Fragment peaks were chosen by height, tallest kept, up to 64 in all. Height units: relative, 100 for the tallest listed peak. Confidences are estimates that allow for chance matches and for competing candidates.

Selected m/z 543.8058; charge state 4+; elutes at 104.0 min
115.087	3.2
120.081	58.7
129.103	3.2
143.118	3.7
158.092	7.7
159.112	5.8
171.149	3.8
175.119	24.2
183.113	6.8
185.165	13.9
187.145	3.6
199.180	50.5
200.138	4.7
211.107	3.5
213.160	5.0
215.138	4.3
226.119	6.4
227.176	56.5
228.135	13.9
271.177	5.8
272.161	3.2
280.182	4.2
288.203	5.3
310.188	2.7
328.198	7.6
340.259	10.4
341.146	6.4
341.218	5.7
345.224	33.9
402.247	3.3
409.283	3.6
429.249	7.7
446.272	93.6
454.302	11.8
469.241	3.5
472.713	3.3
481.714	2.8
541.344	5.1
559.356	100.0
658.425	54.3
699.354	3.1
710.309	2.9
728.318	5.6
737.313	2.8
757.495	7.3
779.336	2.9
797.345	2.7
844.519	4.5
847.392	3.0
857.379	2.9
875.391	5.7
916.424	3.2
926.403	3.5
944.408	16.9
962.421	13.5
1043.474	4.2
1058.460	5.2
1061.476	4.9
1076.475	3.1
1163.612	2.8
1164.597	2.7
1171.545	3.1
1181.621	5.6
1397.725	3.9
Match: ILLNPQDKDGSFSVVITGLR
P(correct): 99%
Chemical formula: C97H162N26O30
Precursor mass error: -0.4 ppm
Source protein: Polymeric immunoglobulin receptor (PIGR, P01833)
Protein positions: 297-316
Protein's organism: Homo sapiens
Residues the ladder does not order: P5-S11
Explained peaks: {"y1": 175.119, "y2": 288.203, "y3": 345.224, "y4": 446.272, "y5": 559.356, "y5++": 280.182, "y6": 658.425, "y7": 757.495, "y8": 844.519, "b2": 227.176, "b3": 340.259, "b4": 454.302, "b11": 1181.621, "y1-NH3": 158.092, "y2-NH3": 271.177, "y3-NH3": 328.198, "y4-NH3": 429.249, "y5-H2O": 541.344, "b11-H2O": 1163.612, "b11-NH3": 1164.597, "b13-H2O++": 699.354, "a2": 199.180, "internal-VI-CO": 185.165, "internal-IT-CO": 187.145, "internal-LN-CO": 200.138, "internal-VI": 213.160, "internal-IT": 215.138, "internal-PQ": 226.119, "internal-LN": 228.135, "internal-ITG": 272.161, "internal-PQD": 341.146, "internal-LLN": 341.218, "internal-PQDK": 469.241, "imm F": 120.081}

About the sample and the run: In terms of species, the sample is from Homo sapiens. Conditions of this sample: material: urine; method: Orbitrap Exploris 480, FAIMS 3 compensation voltages, 180 min gradient. Peptides were produced with trypsin as the protease. Fragment ions were generated by HCD.